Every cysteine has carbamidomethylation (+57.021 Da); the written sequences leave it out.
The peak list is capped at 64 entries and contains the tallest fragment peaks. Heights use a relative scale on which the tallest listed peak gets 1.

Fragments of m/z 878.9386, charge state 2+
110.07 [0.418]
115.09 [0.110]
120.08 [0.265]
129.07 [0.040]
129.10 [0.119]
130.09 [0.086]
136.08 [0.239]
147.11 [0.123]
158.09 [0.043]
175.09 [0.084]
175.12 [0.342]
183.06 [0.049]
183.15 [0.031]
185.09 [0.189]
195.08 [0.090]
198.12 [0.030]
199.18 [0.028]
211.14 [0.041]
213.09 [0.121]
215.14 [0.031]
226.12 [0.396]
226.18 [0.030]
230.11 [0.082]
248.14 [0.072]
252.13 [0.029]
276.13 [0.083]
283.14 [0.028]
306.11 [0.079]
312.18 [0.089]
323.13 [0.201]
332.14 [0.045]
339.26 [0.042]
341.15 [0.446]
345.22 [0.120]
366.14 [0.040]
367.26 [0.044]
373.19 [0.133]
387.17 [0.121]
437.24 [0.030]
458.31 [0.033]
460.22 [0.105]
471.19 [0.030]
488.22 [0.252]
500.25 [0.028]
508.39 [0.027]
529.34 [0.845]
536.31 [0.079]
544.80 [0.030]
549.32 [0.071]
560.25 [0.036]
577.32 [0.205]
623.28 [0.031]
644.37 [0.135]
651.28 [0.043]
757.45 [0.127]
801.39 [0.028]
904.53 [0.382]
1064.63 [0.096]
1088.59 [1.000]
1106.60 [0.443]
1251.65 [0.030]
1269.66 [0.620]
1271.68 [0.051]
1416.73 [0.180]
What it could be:
- DPQFYW(+15.99)FIDALGIR - 0.90
Modified residues: oxidation on W6; Molecular formula: C85H117N19O22; Theoretical neutral mass: 1755.8621 Da; Mass error: +0.3 ppm; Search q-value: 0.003
Matched peaks: 120.08 immonium F | 136.08 immonium Y | 158.09 y(1)-NH3 | 175.12 y(1) | 185.09 a(2) | 195.08 b(2)-H2O | 198.12 PQ-CO internal | 213.09 b(2) | 226.12 PQ internal | 248.14 QF-CO internal | 276.13 QF internal | 323.13 b(3)-H2O | 341.15 b(3) | 345.22 y(3) | 366.14 YW(+15.99) internal | 373.19 PQF internal | 458.31 y(4) | 460.22 a(4) | 471.19 b(4)-NH3 | 488.22 b(4) | 529.34 y(5) | 544.80 y(9)-H2O^2 | 623.28 a(5) | 644.37 y(6) | 651.28 b(5) | 757.45 y(7) | 904.53 y(8) | 1088.59 y(9)-H2O | 1106.60 y(9) | 1251.65 y(10)-H2O | 1269.66 y(10) | 1416.73 y(11)

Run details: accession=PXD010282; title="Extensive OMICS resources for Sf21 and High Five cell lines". Organisms in this study: Spodoptera frugiperda and Trichoplusia ni. Sample conditions: strain: Sf21; material: cells; extract: tryptic peptides, high pH reversed-phase prefractionated; method: MaxQuant Andromeda peak list, HCD FTMS. Proteolysis: trypsin. The software merged each recognised isotope cluster into one peak at charge 1.